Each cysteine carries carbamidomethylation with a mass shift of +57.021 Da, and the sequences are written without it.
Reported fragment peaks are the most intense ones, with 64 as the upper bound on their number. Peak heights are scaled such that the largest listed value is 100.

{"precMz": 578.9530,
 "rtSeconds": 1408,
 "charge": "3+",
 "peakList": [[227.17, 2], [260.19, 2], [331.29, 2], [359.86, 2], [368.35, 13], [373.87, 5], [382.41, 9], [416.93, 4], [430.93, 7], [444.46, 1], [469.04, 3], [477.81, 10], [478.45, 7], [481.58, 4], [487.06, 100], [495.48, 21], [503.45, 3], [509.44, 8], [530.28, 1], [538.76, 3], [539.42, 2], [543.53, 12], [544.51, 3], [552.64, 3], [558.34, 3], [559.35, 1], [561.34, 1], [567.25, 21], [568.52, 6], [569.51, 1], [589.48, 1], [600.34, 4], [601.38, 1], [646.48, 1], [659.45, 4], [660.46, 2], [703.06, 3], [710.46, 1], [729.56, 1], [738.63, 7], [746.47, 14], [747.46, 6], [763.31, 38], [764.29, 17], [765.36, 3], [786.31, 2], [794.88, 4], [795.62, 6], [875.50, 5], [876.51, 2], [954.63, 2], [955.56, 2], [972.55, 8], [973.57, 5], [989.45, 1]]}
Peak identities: 487.06: y9++, 763.31: b7, 495.48: b9++, 764.29: b7 iso1, 746.47: y7, 477.81: y9-H2O++, 382.41: b7++, 972.55: y9, 738.63: b14++, 430.93: b8++, 568.52: y10++, 747.46: y7 iso1, 973.57: y9 iso1, 373.87: y7++, 875.50: y8, 794.88: b15++, 659.45: y6, 600.34: b6, 538.76: b10++, 558.34: y5, 703.06: b13++, 876.51: y8 iso1, 660.46: y6 iso1, 601.38: b6 iso1, 559.35: y5 iso1, 989.45: b9
Candidate: GNHAGYYPESTNIALK - 99%
PTMs: none | Bond coverage: 9 of 15 | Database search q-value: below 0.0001 | Residues the ladder does not order: G1-Y6, N12-I13

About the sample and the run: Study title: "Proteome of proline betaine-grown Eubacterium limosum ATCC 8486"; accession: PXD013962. The specimen is from Eubacterium limosum. The sample: strain: ATCC 8486; material: cells; medium: defined medium with 50 mM proline betaine; treatment: growth substrate proline betaine. The peptides come from proteins digested with trypsin. Data were collected on Orbitrap Fusion. The fragment scans are low resolution (about ±0.5 m/z).